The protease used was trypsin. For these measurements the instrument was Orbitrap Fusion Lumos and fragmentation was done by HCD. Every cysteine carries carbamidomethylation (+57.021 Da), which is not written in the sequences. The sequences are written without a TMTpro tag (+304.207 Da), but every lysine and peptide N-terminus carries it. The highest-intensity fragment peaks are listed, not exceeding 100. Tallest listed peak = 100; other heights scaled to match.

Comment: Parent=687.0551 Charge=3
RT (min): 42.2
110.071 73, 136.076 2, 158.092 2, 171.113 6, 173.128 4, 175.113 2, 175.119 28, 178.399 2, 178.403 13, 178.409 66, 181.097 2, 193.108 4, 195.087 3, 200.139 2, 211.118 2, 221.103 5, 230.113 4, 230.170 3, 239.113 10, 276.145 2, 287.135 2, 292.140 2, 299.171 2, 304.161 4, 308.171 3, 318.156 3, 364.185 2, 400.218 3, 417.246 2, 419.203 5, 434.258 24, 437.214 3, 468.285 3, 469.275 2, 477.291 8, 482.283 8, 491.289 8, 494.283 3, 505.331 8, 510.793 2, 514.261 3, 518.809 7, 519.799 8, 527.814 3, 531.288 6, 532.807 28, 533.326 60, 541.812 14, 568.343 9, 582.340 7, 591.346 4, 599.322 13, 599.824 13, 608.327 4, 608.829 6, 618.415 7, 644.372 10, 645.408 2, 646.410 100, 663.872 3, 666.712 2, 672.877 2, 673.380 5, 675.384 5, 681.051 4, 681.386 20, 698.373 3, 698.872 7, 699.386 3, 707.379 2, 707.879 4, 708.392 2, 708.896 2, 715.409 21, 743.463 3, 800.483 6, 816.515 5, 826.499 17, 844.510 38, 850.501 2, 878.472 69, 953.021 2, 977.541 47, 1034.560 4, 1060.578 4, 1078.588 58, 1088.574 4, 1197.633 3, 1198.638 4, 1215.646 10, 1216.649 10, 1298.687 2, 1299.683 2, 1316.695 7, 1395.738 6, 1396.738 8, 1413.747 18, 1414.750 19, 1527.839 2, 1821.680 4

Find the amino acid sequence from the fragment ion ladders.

The 3+ precursor ion, m/z 687.0551, has neutral mass 2058.143 Da.

y ladder (C-terminus first), start = water + proton (19.018):
y1 175.119: +156.101 = R
y2 304.161: +129.042 = E
y3 417.246: +113.085 = L/I
y4 531.288: +114.042 = N
y5 644.372: +113.084 = L/I
y6 715.409: +71.037 = A
y7 878.472: +163.063 = Y
y8 977.541: +99.069 = V
y9 1078.588: +101.047 = T
y10 1215.646: +137.058 = H
y11 1316.695: +101.049 = T
y12 1413.747: +97.052 = P
From the last y ion to the whole peptide (MH+): 645.40 = a gap of unknown composition

b ions: N-terminus first, starting mass one proton (1.007):
b1 434.258: +433.251 = E with the terminal +304.21
b2 533.326: +99.068 = V
b3 646.410: +113.084 = L/I
b4 743.463: +97.053 = P
b5 844.510: +101.047 = T

We match the spectrum to EVIPTHTVYALNIER, calculated mass 2058.143 Da. Note that the steps do not separate L from I.

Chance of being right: 99%
Fragment ions: y1 at 175.119, y2 at 304.161, y3 at 417.246, y4 at 531.288, y5 at 644.372, y6 at 715.409, y7 at 878.472, y8 at 977.541, y9 at 1078.588, y10 at 1215.646, y10²⁺ at 608.327, y11 at 1316.695, y12 at 1413.747, y12²⁺ at 707.379, b1 at 434.258, b2 at 533.326, b3 at 646.410, b4 at 743.463, b5 at 844.510, b6²⁺ at 491.289, b7²⁺ at 541.812, b8²⁺ at 591.346, b9²⁺ at 672.877, b10²⁺ at 708.392, y1-NH3 at 158.092, y2-NH3 at 287.135, y3-NH3 at 400.218, y4-NH3 at 514.261, y9-H2O at 1060.578, y10-H2O at 1197.633, y10-H2O²⁺ at 599.322, y11-H2O at 1298.687, y12-H2O at 1395.738, b5-H2O at 826.499, b6-H2O²⁺ at 482.283, b7-H2O²⁺ at 532.807, b8-H2O²⁺ at 582.340, b9-H2O²⁺ at 663.872, b10-H2O²⁺ at 699.386, a2 at 505.331, a3 at 618.415, a5 at 816.515, parent-H2O³⁺ at 681.051, parent-NH3³⁺ at 681.386, internal-TH-CO at 211.118, internal-TH-H2O at 221.103, internal-TH at 239.113, internal-ALN at 299.171, internal-TVY at 364.185, internal-PTHT at 437.214, Imm-H at 110.071, Imm-Y at 136.076, y10-H2O²⁺+i at 599.824, b10²⁺+i at 708.896, y10-H2O+i at 1198.638, y10+i at 1216.649, y11-H2O+i at 1299.683, y12-H2O+i at 1396.738, y12+i at 1414.750